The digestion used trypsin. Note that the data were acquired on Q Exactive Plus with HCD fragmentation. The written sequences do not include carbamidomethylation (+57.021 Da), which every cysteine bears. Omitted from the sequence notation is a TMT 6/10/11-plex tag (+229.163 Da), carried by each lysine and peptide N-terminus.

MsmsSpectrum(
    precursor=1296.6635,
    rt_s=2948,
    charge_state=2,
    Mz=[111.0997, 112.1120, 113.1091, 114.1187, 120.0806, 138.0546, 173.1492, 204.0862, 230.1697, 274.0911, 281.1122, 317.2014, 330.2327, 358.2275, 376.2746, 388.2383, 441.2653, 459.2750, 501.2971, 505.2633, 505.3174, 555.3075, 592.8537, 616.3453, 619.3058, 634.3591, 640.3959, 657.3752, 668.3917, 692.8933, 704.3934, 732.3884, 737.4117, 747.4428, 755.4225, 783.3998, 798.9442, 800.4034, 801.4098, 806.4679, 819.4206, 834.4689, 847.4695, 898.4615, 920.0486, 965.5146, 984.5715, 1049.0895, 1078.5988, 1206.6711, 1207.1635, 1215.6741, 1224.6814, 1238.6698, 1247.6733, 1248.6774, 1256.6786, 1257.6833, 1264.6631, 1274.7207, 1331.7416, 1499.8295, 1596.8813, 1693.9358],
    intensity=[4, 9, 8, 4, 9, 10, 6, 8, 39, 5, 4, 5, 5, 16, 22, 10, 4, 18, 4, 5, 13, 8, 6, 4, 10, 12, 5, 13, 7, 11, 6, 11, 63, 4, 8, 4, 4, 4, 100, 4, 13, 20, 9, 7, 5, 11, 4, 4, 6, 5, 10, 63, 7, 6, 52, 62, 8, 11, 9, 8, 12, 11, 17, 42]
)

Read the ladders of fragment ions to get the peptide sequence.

Charge 2+ and m/z 1296.6635 put the neutral mass of the precursor at 2591.312 Da.

y series, read from the C-terminus, starting from water plus a proton (19.018):
y1 376.2746: +357.2568 = K(+229.16)
y2 505.3174: +129.0428 = E
y3 634.3591: +129.0417 = E
y4 747.4428: +113.0837 = L/I
y5 834.4689: +87.0261 = S
y6 965.5146: +131.0457 = M
y7 1078.5988: +113.0842 = L/I
y9 1274.7207: +196.1219 = a gap that may be P + V (this step gives no order)
y10 1331.7416: +57.0209 = G
y12 1499.8295: +168.0879 = a gap that may be A + P (this step gives no order)
y13 1596.8813: +97.0518 = P
y14 1693.9358: +97.0545 = P
Subtracting the last y ion from MH+: 898.38 = unidentified residues

b ladder, starting at 1.007 for a proton, read from the N-terminus:
b1 358.2275: +357.2202 = Q with the terminal +229.16
b2 505.2633: +147.0358 = M(+15.99)
b3 619.3058: +114.0425 = N
b4 732.3884: +113.0826 = L/I

The complement of y 1693.9358 lies 167.00 from b 732.3884: S(+79.97)

So far the sequence reads QM(ox)NLS(ph)PP<168.0879>G<196.1219>LMSLEEK, with masses in place of the unread parts. Mass does not tell L from I, so L stands for either.

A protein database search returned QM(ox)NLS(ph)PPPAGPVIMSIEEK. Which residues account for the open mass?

168.0879: PA, 168.090 by calculation
196.1219: PV, 196.121 by calculation
Its calculated mass is 2591.315 Da, and the precursor gives 2591.312.

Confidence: 0.99
Annotated peaks:
230.1697,tag ion
330.2327,a(1)
358.2275,b(1)
376.2746,y(1)
441.2653,b(2)-CH4SO
505.2633,b(2)
505.3174,y(2)
555.3075,b(3)-CH4SO
616.3453,y(3)-H2O
619.3058,b(3)
634.3591,y(3)
657.3752,y(10)-H2O++
668.3917,b(4)-CH4SO
692.8933,y(11)-H2O++
704.3934,a(4)
732.3884,b(4)
747.4428,y(4)
798.9442,y(13)++
801.4098,b(5)-H3PO4
834.4689,y(5)
847.4695,y(14)++
898.4615,b(6)-H3PO4
965.5146,y(6)
1078.5988,y(7)
1247.6733,p-H3PO4++
1257.6833,y(9)-NH3
1264.6631,p-CH4SO++
1274.7207,y(9)
1331.7416,y(10)
1499.8295,y(12)
1596.8813,y(13)
1693.9358,y(14)